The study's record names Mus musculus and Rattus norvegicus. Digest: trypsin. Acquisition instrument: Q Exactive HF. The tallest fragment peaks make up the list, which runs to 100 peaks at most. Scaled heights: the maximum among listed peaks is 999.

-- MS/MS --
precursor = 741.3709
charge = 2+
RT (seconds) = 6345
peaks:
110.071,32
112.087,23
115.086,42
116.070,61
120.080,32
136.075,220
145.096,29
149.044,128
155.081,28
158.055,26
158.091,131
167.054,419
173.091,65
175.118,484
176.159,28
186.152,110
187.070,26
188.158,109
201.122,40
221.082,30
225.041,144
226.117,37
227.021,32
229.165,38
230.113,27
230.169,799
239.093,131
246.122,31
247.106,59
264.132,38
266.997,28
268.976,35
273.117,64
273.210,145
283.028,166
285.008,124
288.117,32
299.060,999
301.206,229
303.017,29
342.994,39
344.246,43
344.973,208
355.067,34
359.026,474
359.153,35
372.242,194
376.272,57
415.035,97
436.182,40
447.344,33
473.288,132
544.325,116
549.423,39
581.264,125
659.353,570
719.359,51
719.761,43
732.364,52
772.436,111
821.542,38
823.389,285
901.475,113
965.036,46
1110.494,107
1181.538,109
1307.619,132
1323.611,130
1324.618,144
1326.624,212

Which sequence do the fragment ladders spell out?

Charge 2+ and m/z 741.3709 put the neutral mass of the precursor at 1480.727 Da.

y ions in order from the C-terminus, measured from water plus a proton (19.018):
y1 175.118: +156.100 = R
y 581.264: +406.146 = an unresolved gap
y 823.389: +242.125 = perhaps E + L/I (order unknown)
y 1110.494: +287.105 = an unresolved gap
y 1181.538: +71.044 = A
Delta mass, final y ion to intact peptide (MH+): 300.20 = A with the terminal +229.16

We read the b series from the N-terminus, starting from a proton (1.007):
b1 301.206: +300.199 = A with the terminal +229.16
b2 372.242: +71.036 = A
b3 473.288: +101.046 = T
b4 544.325: +71.037 = A
b5 659.353: +115.028 = D
b6 772.436: +113.083 = L/I
b7 901.475: +129.039 = E
b 1307.619: +406.144 = an unresolved gap
Last b ion to MH+ minus water: 156.10 = R

The steps fix [TMT6plex]-AATADLE[gap 406.144]R, where a mass stands for residues that they leave open. Mass does not tell L from I, so L stands for either.

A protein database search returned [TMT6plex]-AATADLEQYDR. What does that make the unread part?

QYD weighs 406.149, for the gap of 406.144.
The whole peptide comes to 1480.736 Da, against 1480.727 measured.

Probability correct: 0.99
Identified fragments: 230.169: tag ion; 659.353: b5; 175.118: y1; 823.389: y6; 301.206: b1; 136.075: imm. Y; 372.242: b2; 273.210: a1; 473.288: b3; 1307.619: b10; 158.091: y1-NH3; 581.264: y4; 544.325: b4; 901.475: b7; 772.436: b6; 1181.538: y10; 1110.494: y9; 273.117: y2-NH3; 732.364: p-H2O²⁺; 344.246: a2; 436.182: y3-NH3; 359.153: internal-ATAD; 288.117: internal-TAD; 112.087: imm. R-NH3